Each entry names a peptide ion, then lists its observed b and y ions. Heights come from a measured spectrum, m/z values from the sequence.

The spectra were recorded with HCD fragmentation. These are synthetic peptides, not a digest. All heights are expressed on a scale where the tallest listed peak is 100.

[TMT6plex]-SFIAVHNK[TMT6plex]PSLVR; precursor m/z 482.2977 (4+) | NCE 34
175.119, int 14 = y(1)
274.187, int 3 = y(2)
286.182, int 2 = y(5)(2+)
317.202, int 4 = b(1)
387.271, int 1 = y(3)
393.910, int 44 = y(8)(3+)
426.933, int 4 = y(9)(3+)
442.763, int 14 = b(6)(2+)
450.612, int 2 = y(10)(3+)
452.612, int 26 = b(8)(3+)
464.271, int 31 = b(2)
464.811, int 29 = y(6)(2+)
474.303, int 4 = y(4)
499.785, int 15 = b(7)(2+)
513.973, int 2 = b(10)(3+)
521.832, int 100 = y(7)(2+)
537.330, int 1 = y(12)(3+)
551.668, int 3 = b(11)(3+)
571.356, int 38 = y(5)
577.355, int 32 = b(3)
584.691, int 4 = b(12)(3+)
590.362, int 86 = y(8)(2+)
639.896, int 15 = y(9)(2+)
648.392, int 59 = b(4)
675.414, int 12 = y(10)(2+)
678.414, int 1 = b(8)(2+)
747.460, int 29 = b(5)

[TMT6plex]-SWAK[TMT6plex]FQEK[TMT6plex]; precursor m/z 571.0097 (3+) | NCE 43
317.202, int 100 = b(1)
376.276, int 96 = y(1)
466.292, int 30 = b(4)(2+)
503.282, int 66 = b(2)
505.318, int 55 = y(2)
539.826, int 10 = b(5)(2+)
569.355, int 14 = y(5)(2+)
574.319, int 58 = b(3)
603.855, int 20 = b(6)(2+)
604.874, int 22 = y(6)(2+)
633.377, int 49 = y(3)
668.377, int 7 = b(7)(2+)
697.913, int 14 = y(7)(2+)
780.445, int 55 = y(4)
1137.703, int 3 = y(5)

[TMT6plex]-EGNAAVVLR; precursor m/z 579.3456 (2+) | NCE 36
175.119, int 73 = y(1)
288.203, int 6 = y(2)
359.213, int 16 = b(1)
387.271, int 5 = y(3)
416.234, int 4 = b(2)
486.340, int 3 = y(4)
530.277, int 15 = b(3)
557.377, int 8 = y(5)
601.314, int 39 = b(4)
628.414, int 8 = y(6)
672.351, int 100 = b(5)
742.457, int 6 = y(7)
771.420, int 96 = b(6)
799.478, int 41 = y(8)
870.488, int 46 = b(7)
983.572, int 16 = b(8)

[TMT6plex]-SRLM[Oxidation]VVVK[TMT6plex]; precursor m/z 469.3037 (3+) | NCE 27
237.155, int 13 = b(2)(2+)
238.176, int 5 = y(2)(2+)
287.710, int 3 = y(3)(2+)
293.697, int 4 = b(3)(2+)
367.215, int 13 = b(4)(2+)
376.276, int 57 = y(1)
416.749, int 13 = b(5)(2+)
466.283, int 18 = b(6)(2+)
467.304, int 3 = y(6)(2+)
475.344, int 100 = y(2)
515.818, int 11 = b(7)(2+)
545.354, int 3 = y(7)(2+)
574.413, int 37 = y(3)
673.481, int 12 = y(4)

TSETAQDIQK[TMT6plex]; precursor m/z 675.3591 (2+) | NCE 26
189.087, int 6 = b(2)
318.130, int 11 = b(3)
376.276, int 50 = y(1)
419.177, int 20 = b(4)
430.756, int 8 = y(5)(2+)
466.274, int 4 = y(6)(2+)
490.214, int 19 = b(5)
504.334, int 100 = y(2)
516.798, int 15 = y(7)(2+)
581.319, int 17 = y(8)(2+)
617.418, int 44 = y(3)
618.273, int 13 = b(6)
624.835, int 3 = y(9)(2+)
732.445, int 73 = y(4)
733.300, int 25 = b(7)
846.384, int 15 = b(8)
860.504, int 72 = y(5)
931.541, int 36 = y(6)
974.443, int 7 = b(9)
1032.589, int 19 = y(7)
1161.631, int 3 = y(8)

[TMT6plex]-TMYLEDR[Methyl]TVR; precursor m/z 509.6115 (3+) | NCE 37
175.119, int 72 = y(1)
273.180, int 78 = y(4)(2+)
274.187, int 8 = y(2)
330.693, int 100 = y(5)(2+)
375.235, int 23 = y(3)
395.214, int 3 = y(6)(2+)
451.756, int 3 = y(7)(2+)
462.258, int 60 = b(2)
533.288, int 9 = y(8)(2+)
545.352, int 4 = y(4)
576.800, int 9 = b(7)(2+)
598.808, int 17 = y(9)(2+)
625.322, int 73 = b(3)
627.323, int 32 = b(8)(2+)
676.858, int 18 = b(9)(2+)
738.406, int 24 = b(4)
867.448, int 20 = b(5)
982.475, int 13 = b(6)

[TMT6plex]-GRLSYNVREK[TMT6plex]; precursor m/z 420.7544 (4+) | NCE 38
222.150, int 36 = b(2)(2+)
287.192, int 8 = b(1)
322.208, int 16 = b(4)(2+)
376.276, int 83 = y(1)
380.748, int 18 = y(4)(2+)
392.566, int 11 = b(8)(3+)
403.740, int 28 = b(5)(2+)
435.581, int 8 = b(9)(3+)
437.769, int 47 = y(5)(2+)
460.761, int 100 = b(6)(2+)
465.275, int 44 = y(9)(3+)
505.318, int 62 = y(2)
510.295, int 30 = b(7)(2+)
519.301, int 73 = y(6)(2+)
562.817, int 74 = y(7)(2+)
619.359, int 18 = y(8)(2+)

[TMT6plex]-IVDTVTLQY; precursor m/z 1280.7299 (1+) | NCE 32
310.140, int 2 = y(2)
343.254, int 38 = b(1)
442.323, int 28 = b(2)
557.350, int 100 = b(3)
658.397, int 84 = b(4)
757.466, int 80 = b(5)
858.513, int 89 = b(6)
971.597, int 37 = b(7)
1099.656, int 32 = b(8)

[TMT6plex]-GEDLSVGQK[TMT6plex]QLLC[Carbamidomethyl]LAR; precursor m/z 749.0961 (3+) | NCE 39
175.119, int 74 = y(1)
246.156, int 11 = y(2)
287.192, int 11 = b(1)
359.240, int 11 = y(3)
416.234, int 21 = b(2)
519.271, int 16 = y(4)
531.261, int 100 = b(3)
615.881, int 5 = y(8)(2+)
632.355, int 16 = y(5)
644.345, int 21 = b(4)
686.895, int 21 = b(9)(2+)
708.421, int 21 = y(10)(2+)
731.377, int 37 = b(5)
745.439, int 11 = y(6)
750.925, int 42 = b(10)(2+)
757.956, int 11 = y(11)(2+)
801.472, int 11 = y(12)(2+)
807.467, int 26 = b(11)(2+)
830.446, int 16 = b(6)
858.014, int 26 = y(13)(2+)
864.009, int 16 = b(12)(2+)
873.497, int 11 = y(7)
887.467, int 5 = b(7)
915.527, int 5 = y(14)(2+)
944.024, int 11 = b(13)(2+)
1000.566, int 5 = b(14)(2+)
1015.526, int 5 = b(8)
1036.085, int 16 = b(15)(2+)

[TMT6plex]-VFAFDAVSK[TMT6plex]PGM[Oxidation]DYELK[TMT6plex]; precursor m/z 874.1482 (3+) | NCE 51
329.239, int 100 = b(1)
376.276, int 43 = y(1)
476.307, int 67 = b(2)
489.360, int 22 = y(2)
547.344, int 43 = b(3)
618.402, int 6 = y(3)
694.413, int 12 = b(4)
712.421, int 1 = b(9)(2+)
781.466, int 11 = y(4)
809.440, int 68 = b(5)
880.477, int 19 = b(6)
896.493, int 3 = y(5)
979.545, int 5 = b(7)
1066.577, int 3 = b(8)

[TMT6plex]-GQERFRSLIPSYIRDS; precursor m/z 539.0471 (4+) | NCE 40
106.050, int 4 = y(1)
221.077, int 5 = y(2)
287.192, int 4 = b(1)
335.193, int 32 = b(6)(3+)
350.701, int 12 = b(4)(2+)
364.203, int 51 = b(7)(3+)
377.178, int 11 = y(3)
401.898, int 41 = b(8)(3+)
415.250, int 11 = b(2)
419.209, int 27 = y(7)(2+)
424.235, int 3 = b(5)(2+)
439.593, int 15 = b(9)(3+)
471.944, int 10 = b(10)(3+)
490.262, int 20 = y(4)
500.954, int 32 = b(11)(3+)
502.285, int 5 = b(6)(2+)
537.298, int 85 = y(13)(3+)
544.293, int 10 = b(3)
545.801, int 10 = b(7)(2+)
555.309, int 22 = b(12)(3+)
593.003, int 6 = b(13)(3+)
602.343, int 30 = b(8)(2+)
653.325, int 47 = y(5)
658.885, int 12 = b(9)(2+)
683.379, int 3 = b(15)(3+)
727.394, int 5 = y(12)(2+)
740.357, int 67 = y(6)
750.928, int 10 = b(11)(2+)
832.460, int 5 = b(12)(2+)
837.410, int 100 = y(7)
950.494, int 5 = y(8)
1063.578, int 4 = y(9)